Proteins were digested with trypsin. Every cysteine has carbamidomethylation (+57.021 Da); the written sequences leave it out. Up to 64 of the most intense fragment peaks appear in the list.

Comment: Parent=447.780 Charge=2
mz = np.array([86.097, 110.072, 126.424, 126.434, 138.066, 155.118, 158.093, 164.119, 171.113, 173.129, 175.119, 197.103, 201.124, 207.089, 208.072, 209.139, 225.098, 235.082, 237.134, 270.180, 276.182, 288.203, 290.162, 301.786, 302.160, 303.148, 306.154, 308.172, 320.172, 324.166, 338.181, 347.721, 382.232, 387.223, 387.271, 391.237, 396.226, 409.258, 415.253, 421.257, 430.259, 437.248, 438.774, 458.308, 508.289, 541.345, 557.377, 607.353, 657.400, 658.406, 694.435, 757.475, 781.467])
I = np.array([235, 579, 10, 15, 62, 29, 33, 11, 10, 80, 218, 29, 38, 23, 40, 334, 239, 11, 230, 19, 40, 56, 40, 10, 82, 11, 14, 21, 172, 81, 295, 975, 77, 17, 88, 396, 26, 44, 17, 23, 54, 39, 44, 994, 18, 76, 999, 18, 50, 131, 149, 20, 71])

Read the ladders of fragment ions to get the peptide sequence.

The precursor at m/z 447.780 with charge 2+ has a neutral mass of 893.545 Da.

The y series goes from the C-terminus, and its starting value is water plus a proton (19.018):
y1 175.119: +156.101 = R
y2 288.203: +113.084 = L/I
y3 387.271: +99.068 = V
y4 458.308: +71.037 = A
y5 557.377: +99.069 = V
y6 694.435: +137.058 = H
y7 781.467: +87.032 = S
What is left from the last y ion to MH+: 113.09 = L/I

b ladder as read from the N-terminus, with a proton (1.007) as the base:
b2 201.124: +200.117 = a gap, perhaps L/I + S, or T + V
b3 338.181: +137.057 = H
b4 437.248: +99.067 = V
b5 508.289: +71.041 = A
b6 607.353: +99.064 = V
What remains between the final b ion and the whole peptide (MH+, less water)? 269.19 = a gap, perhaps L/I + R

The peptide matched here is LSHVAVLR; its mass is calculated as 893.545 Da. The masses do not tell L from I, so that choice is not read from the ladders.

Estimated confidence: 0.99
Annotation: 557.377 = y5 | 458.308 = y4 | 347.721 = y6 2+ | 110.072 = immonium H | 391.237 = y7 2+ | 209.139 = int HV-CO | 338.181 = b3 | 225.098 = int SH | 86.097 = immonium L/I | 237.134 = int HV | 175.119 = y1 | 320.172 = b3-H2O | 694.435 = y6 | 387.271 = y3 | 324.166 = int SHV | 173.129 = a2 | 382.232 = y7-H2O 2+ | 781.467 = y7 | 288.203 = y2 | 409.258 = a4 | 438.774 = precursor-H2O 2+ | 437.248 = b4 | 201.124 = b2 | 158.093 = y1-NH3 | 197.103 = int SH-CO | 207.089 = int SH-H2O | 308.172 = int HVA | 270.180 = int VAV | 508.289 = b5 | 607.353 = b6 | 306.154 = int SHV-H2O | 171.113 = int VA